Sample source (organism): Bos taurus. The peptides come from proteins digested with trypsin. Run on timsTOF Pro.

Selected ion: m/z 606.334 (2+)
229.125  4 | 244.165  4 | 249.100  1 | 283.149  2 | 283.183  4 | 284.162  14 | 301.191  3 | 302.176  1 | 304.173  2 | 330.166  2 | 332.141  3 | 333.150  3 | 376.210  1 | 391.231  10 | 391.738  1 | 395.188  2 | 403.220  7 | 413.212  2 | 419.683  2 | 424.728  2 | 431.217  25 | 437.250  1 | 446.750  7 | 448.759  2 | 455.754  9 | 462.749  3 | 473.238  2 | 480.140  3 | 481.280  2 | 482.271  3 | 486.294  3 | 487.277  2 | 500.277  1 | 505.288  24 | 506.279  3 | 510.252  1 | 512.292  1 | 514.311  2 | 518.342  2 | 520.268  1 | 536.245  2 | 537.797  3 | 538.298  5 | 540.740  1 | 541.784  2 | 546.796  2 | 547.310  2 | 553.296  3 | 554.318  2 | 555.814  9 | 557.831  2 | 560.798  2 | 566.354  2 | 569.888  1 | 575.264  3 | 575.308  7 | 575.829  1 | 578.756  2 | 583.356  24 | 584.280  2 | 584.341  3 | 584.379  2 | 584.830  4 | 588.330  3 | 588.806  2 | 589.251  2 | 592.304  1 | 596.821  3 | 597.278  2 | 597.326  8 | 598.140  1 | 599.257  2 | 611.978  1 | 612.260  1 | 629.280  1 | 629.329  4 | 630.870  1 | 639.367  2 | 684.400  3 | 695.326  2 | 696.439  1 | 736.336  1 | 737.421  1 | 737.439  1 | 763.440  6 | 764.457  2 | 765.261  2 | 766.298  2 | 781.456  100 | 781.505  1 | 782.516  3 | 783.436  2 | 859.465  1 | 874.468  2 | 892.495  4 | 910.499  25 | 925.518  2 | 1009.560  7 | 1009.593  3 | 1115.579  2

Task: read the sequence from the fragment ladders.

Precursor (2+) at m/z 606.334: neutral mass 1210.653 Da.

y series, reading in from the C-terminus, initial value water plus a proton (19.018):
y2 244.165: +225.147 = a mass that would fit K + P
y3 301.191: +57.026 = G
y5 486.294: +185.103 = a mass that would fit G + K
y6 583.356: +97.062 = P
y7 684.400: +101.044 = T
y8 781.456: +97.056 = P
y9 910.499: +129.043 = E
y10 1009.560: +99.061 = V
MH+ exceeds the last y ion by 202.10, corresponding to a mass that would fit T + T

b-ion series, N-terminus onward, starting at 1.007 (a proton):
b(n) 302.176: +301.169 = an unread stretch
b(n) 431.217: +129.041 = E

That gives [202.10]VEPTP[185.103]G[225.147]; these steps do not settle the rest.

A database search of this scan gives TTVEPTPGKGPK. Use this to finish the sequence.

- TT: calculated 202.095, observed 202.10
- GK: calculated 185.116, observed 185.103
- PK: calculated 225.148, observed 225.147
Calculated mass 1210.656 Da; observed 1210.653 Da.

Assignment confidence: 99%
Ions assigned: 244.165 = y2, 284.162 = b3-H2O, 301.191 = y3, 302.176 = b3, 330.166 = int. TVE, 391.231 = y8 2+, 403.220 = a4, 431.217 = b4, 437.250 = int. PGKGP, 446.750 = y9-H2O 2+, 455.754 = y9 2+, 481.280 = int. PTPGK, 486.294 = y5, 505.288 = y10 2+, 510.252 = b5-H2O, 538.298 = int. PTPGKG, 546.796 = y11-H2O 2+, 555.814 = y11 2+, 583.356 = y6, 597.326 = prec-H2O 2+, 684.400 = y7, 763.440 = y8-H2O, 781.456 = y8, 892.495 = y9-H2O, 910.499 = y9, 1009.560 = y10